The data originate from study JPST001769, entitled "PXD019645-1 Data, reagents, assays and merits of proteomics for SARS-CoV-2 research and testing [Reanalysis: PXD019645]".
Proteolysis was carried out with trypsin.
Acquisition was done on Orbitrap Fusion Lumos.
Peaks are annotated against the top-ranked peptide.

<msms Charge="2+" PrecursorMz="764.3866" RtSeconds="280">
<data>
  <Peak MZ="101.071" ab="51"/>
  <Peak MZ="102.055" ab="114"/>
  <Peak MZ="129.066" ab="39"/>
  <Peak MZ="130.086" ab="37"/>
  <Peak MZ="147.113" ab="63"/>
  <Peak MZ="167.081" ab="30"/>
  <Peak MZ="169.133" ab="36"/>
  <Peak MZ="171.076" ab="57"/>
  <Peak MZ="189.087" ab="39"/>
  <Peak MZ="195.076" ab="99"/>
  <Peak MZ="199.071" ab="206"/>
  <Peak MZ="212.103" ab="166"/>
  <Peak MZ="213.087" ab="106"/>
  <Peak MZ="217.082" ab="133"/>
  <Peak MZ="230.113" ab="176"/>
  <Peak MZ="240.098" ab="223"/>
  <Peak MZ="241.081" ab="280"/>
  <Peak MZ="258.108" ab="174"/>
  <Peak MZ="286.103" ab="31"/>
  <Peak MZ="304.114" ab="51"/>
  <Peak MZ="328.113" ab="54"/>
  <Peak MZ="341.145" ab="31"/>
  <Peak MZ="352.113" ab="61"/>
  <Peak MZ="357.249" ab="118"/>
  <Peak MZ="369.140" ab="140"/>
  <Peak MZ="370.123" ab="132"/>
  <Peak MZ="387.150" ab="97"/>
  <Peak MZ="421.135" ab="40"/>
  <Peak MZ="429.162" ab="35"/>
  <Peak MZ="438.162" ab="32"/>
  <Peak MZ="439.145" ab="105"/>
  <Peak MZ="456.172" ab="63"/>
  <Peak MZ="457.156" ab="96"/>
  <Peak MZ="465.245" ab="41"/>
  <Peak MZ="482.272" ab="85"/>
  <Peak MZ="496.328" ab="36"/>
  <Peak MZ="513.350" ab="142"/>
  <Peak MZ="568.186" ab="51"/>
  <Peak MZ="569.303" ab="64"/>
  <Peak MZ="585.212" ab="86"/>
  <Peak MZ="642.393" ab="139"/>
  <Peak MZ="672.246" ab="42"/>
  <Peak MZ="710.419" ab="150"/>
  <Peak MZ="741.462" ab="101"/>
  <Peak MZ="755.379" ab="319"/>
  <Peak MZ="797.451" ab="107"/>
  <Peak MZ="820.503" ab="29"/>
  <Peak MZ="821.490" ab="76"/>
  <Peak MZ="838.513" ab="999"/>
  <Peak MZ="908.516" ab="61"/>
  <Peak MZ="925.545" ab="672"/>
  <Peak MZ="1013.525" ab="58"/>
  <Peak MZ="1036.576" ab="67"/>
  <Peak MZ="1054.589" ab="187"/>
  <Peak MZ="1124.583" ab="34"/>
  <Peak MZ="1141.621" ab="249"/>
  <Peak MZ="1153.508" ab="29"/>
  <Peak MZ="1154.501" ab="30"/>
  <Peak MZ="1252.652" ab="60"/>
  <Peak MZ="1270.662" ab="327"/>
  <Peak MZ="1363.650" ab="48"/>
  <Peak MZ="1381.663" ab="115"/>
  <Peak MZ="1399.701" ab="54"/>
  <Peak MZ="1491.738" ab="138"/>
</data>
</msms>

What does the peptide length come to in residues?
Number of residues: 13.

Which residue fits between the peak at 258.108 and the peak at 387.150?
The interval measures 129.042 and matches glutamate (E), residue mass 129.043.

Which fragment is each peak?
ion	m/z
y1	147.113
y3	357.249
y4	513.350
y5	642.393
y6	741.462
y7	838.513
y8	925.545
y9	1054.589
y10	1141.621
y11	1270.662
y12	1399.701
b2	258.108
b3	387.150
b12	1381.663
y1-NH3	130.086
y4-NH3	496.328
y7-H2O	820.503
y7-NH3	821.490
y8-NH3	908.516
y9-H2O	1036.576
y10-NH3	1124.583
y11-H2O	1252.652
b2-H2O	240.098
b2-NH3	241.081
b3-H2O	369.140
b3-NH3	370.123
b4-H2O	456.172
b4-NH3	457.156
b5-H2O	585.212
b6-H2O	672.246
b10-H2O	1153.508
b10-NH3	1154.501
b12-H2O	1363.650
a1	101.071
a2	230.113
p-H2O(2+)	755.379
int(ES-CO)	189.087
int(ES-H2O)	199.071
int(ES)	217.082
int(SES-H2O)	286.103
int(SES)	304.114
int(PVER)	482.272
imm. E	102.055

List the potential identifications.
QEESESPVERPLK
Conf.: 0.99
Runners-up: none found

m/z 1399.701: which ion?
m/z 1399.701 is labelled y12, which refers to the last 12 residues (EESESPVERPLK), charge 1+.